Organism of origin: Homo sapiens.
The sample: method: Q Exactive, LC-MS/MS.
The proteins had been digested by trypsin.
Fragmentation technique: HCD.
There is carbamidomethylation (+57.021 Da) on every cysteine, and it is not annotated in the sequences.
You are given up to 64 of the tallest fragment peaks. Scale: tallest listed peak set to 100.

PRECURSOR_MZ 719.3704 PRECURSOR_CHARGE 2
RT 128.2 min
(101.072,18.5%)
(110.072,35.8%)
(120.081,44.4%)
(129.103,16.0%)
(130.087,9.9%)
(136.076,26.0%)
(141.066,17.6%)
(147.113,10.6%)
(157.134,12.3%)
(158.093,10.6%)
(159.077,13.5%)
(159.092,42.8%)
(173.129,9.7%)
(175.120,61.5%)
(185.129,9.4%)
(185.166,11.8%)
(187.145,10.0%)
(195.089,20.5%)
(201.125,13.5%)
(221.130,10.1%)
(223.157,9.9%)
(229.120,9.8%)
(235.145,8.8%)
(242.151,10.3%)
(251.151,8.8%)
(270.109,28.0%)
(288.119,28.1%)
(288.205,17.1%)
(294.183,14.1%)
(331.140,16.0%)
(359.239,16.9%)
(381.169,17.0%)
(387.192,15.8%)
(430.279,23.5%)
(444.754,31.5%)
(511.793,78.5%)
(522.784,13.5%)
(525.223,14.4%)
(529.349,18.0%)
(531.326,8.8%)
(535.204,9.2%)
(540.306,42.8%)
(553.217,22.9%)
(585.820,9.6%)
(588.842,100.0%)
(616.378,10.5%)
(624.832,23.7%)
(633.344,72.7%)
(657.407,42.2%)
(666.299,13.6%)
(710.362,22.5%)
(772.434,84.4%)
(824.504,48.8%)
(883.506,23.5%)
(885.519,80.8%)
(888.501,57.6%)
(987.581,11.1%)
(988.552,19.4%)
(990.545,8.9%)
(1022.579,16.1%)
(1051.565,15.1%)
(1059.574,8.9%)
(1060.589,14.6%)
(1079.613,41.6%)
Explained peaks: y1 +R = 175.12 | y2 +L = 288.21 | y3 +A = 359.24 | y4 +A = 430.28 | y5 +V = 529.35 | y6 +Q = 657.41 | y7 +D = 772.43 | y8 +L = 885.52 | y9 +H = 1022.58 | y9++ = 511.79 | y10++ +G = 540.31 | y11++ +W = 633.34 | b5 = 553.22 | b6 +L = 666.30 | y1-NH3 = 158.09 | y11-NH3++ = 624.83 | b5-H2O = 535.20 | a3 = 331.14 | a5 = 525.22 | precursor-H2O++ = 710.36 | int(AL-CO) = 157.13 | int(AL) = 185.13 | int(GH) = 195.09 | int(LD-CO) = 201.13 | int(HL-CO) = 223.16 | int(LD) = 229.12 | int(VAA) = 242.15 | int(HL) = 251.15 | int(WGH) = 381.17 | imm. Q = 101.07 | imm. H = 110.07 | imm. W = 159.09
Candidates:
1. GN(+0.98)WGHLDQVAALR (confident)
Mods: deamidation on N2; Species: Homo sapiens; Observed mass: 1436.726 Da